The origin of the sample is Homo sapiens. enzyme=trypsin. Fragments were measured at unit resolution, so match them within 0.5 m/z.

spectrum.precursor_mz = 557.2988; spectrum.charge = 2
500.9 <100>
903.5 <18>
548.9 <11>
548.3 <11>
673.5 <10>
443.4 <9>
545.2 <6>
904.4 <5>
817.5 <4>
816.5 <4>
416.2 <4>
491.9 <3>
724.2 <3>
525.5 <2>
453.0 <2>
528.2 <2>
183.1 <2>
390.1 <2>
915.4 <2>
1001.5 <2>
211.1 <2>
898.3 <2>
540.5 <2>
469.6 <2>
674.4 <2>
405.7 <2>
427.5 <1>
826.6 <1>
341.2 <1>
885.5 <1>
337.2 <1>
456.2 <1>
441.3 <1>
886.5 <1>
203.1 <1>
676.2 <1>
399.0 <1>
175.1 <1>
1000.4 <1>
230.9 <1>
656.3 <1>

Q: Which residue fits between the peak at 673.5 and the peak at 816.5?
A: That is a gap of 143.0, so it matches glutamate (E) with methylation (residue mass 143.1).

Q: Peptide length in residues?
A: Number of residues: 9.

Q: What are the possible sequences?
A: IPSE[+14.0157]QEQLR, probability 90%

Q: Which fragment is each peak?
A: y3 416.2, y4 545.2, y5 673.5, y6 816.5, y7 903.5, y8 2+ 500.9, y4-NH3 528.2, y7-H2O 2+ 443.4, y8-H2O 2+ 491.9, precursor-H2O 2+ 548.3, y5 isotope 674.4, y7 isotope 904.4